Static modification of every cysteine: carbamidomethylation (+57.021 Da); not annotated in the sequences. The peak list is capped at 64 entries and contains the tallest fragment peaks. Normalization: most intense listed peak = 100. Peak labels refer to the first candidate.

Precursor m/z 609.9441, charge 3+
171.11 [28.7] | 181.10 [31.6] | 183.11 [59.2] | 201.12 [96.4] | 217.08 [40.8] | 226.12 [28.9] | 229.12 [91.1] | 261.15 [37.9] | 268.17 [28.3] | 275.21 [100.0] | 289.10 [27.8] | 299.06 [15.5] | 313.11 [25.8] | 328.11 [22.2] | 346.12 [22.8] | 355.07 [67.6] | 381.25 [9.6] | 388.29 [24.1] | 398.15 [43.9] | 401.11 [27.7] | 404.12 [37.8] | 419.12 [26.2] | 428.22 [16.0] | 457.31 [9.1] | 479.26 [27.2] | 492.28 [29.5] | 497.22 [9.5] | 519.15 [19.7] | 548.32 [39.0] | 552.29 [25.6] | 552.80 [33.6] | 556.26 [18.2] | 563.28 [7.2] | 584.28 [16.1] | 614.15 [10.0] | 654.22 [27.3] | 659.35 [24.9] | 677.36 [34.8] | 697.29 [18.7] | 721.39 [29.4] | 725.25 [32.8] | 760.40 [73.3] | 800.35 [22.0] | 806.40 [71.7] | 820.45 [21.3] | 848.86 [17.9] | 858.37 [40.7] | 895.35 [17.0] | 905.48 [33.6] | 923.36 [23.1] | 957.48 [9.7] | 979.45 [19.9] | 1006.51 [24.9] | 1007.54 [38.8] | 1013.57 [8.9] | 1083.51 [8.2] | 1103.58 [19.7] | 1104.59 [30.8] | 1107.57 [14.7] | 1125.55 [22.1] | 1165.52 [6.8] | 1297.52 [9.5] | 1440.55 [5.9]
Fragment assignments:
275.21  y2
201.12  a2
229.12  b2
806.40  y6
548.32  y4
404.12  int(DCQ)
677.36  y5
905.48  y7
725.25  b6
401.11  int(EEC-H2O)
654.22  b5
419.12  int(EEC)
552.29  y9^2
659.35  y5-H2O
1006.51  y8
388.29  y3
923.36  b8
800.35  y13^2
1103.58  y9
848.86  y14-H2O^2
895.35  a8
1440.55  b12
Suggested sequence: IDCQDAPTVEECIKK with a sodium ion in place of a proton (+21.982 Da); the site is not settled (good)

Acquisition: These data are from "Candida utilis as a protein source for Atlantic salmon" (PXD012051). This one is from Salmo salar. Experimental condition: material: blood plasma. The enzyme used for digestion was trypsin. MS instrument: Q Exactive.